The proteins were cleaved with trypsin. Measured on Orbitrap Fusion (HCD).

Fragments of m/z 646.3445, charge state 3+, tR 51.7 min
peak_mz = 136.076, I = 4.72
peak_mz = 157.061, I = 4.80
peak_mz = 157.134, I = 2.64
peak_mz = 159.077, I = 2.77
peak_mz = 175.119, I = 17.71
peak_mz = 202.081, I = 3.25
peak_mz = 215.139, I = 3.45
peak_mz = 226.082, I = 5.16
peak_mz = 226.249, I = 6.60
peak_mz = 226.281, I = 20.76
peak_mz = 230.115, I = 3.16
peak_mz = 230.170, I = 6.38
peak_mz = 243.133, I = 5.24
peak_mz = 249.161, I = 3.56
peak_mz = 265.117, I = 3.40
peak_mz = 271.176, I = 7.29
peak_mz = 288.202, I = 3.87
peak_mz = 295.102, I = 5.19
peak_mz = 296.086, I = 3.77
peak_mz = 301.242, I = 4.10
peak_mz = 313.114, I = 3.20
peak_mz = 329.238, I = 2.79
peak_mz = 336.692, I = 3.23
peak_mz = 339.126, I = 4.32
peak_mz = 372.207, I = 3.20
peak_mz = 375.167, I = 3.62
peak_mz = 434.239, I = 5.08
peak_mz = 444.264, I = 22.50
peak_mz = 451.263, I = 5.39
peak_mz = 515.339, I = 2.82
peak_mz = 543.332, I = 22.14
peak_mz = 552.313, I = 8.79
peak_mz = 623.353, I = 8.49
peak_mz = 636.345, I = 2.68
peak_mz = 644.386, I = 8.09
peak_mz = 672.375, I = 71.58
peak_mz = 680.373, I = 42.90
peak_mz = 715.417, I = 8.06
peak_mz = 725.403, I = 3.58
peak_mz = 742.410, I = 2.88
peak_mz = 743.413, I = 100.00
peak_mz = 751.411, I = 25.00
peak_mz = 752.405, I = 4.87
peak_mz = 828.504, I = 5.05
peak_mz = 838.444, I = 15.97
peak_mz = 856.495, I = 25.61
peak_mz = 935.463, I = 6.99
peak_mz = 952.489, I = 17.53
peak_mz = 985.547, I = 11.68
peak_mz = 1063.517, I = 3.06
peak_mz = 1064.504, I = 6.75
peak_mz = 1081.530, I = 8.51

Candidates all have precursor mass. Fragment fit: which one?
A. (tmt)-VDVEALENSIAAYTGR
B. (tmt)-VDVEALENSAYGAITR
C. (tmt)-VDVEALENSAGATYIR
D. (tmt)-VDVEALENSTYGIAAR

Selected: C, (tmt)-VDVEALENSAGATYIR. b and y ion matches: 12 for A, 13 for B, 17 for C and 12 for D.

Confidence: 0.99
Peaks accounted for: immonium Y (136.076), SA internal (159.077), y1 (175.119), NS internal (202.081), LE-CO internal (215.139), GAT internal (230.115), cleaved tag (230.170), LE internal (243.133), TY internal (265.117), y2-NH3 (271.176), y2 (288.202), a1 (301.242), b1 (329.238), y3-NH3 (434.239), b2 (444.264), y3 (451.263), a3 (515.339), b3 (543.332), y4 (552.313), y5 (623.353), b4 (672.375), y6 (680.373), a5 (715.417), b5-H2O (725.403), b5 (743.413), y7 (751.411), a6 (828.504), y8 (838.444), b6 (856.495), y9-NH3 (935.463), y9 (952.489), b7 (985.547), y10-H2O (1063.517), y10-NH3 (1064.504), y10 (1081.530)